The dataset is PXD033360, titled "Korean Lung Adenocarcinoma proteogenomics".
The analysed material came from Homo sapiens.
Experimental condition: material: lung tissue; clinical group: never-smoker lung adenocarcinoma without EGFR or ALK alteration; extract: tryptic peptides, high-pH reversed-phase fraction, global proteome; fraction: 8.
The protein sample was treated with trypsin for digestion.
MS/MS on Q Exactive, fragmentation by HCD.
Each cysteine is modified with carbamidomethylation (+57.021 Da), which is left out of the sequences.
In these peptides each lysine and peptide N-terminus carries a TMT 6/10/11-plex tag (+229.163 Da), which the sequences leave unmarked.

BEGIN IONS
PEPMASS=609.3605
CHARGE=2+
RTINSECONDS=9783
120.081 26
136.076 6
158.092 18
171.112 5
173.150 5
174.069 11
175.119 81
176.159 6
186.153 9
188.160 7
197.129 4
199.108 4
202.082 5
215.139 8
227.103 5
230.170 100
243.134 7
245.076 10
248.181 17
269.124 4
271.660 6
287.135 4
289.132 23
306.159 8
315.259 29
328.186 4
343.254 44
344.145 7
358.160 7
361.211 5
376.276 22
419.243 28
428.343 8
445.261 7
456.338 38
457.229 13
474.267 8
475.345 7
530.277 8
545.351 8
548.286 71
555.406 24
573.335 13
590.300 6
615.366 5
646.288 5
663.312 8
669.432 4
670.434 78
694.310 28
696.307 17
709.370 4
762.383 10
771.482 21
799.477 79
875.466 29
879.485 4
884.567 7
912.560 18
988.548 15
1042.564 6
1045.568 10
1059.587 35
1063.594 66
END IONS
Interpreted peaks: 158.092 -> y1-NH3; 175.119 -> y1; 215.139 -> EI-CO internal; 230.170 -> tag ion; 243.134 -> EI internal; 245.076 -> DE internal; 289.132 -> y2-NH3; 306.159 -> y2; 315.259 -> a1; 328.186 -> LVD internal; 343.254 -> b1; 344.145 -> VDE internal; 358.160 -> DEI internal; 419.243 -> y3; 428.343 -> a2; 456.338 -> b2; 457.229 -> LVDE internal; 530.277 -> y4-H2O; 548.286 -> y4; 555.406 -> b3; 646.288 -> y5-NH3; 663.312 -> y5; 670.434 -> b4; 762.383 -> y6; 771.482 -> a5; 799.477 -> b5; 875.466 -> y7; 884.567 -> a6; 912.560 -> b6
Candidate: LLVDEIMR (near certain, 99%)
PTMs: only the fixed ones; Elemental formula: C51[13C]4H97N12[15N]O15S; Calculated mass: 1216.7052 Da; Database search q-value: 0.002; Neutral mass: 1216.706 Da; Order not fixed by the main ion series: none